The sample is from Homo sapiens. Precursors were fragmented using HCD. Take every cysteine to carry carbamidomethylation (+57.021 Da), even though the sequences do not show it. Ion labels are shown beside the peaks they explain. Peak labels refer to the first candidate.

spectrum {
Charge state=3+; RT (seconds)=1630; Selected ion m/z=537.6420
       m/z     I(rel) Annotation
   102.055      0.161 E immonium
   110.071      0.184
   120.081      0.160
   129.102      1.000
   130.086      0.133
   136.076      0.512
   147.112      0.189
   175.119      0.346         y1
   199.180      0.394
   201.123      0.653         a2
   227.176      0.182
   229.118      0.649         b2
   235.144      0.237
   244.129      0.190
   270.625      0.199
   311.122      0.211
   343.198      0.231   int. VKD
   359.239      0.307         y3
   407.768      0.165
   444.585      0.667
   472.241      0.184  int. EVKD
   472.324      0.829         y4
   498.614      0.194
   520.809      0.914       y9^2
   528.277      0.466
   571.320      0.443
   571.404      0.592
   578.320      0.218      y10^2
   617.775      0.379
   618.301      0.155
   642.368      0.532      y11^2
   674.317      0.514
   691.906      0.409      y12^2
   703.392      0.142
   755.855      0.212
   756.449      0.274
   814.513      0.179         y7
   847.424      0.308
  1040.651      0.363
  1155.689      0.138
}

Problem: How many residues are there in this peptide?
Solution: The peptide has 14 residues.

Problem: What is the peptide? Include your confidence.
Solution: VEVKDPEDKVILAR, confident

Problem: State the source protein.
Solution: Transmembrane emp24 domain-containing protein 9 (TMED9, Q9BVK6), residues 87 to 100.

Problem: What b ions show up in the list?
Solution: b2.

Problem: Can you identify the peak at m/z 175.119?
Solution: The signal at m/z 175.119 corresponds to y1, namely the last residue (R), charge 1+.

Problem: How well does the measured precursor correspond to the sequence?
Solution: From the calculated m/z, 537.6419, an error of +0.2 ppm follows.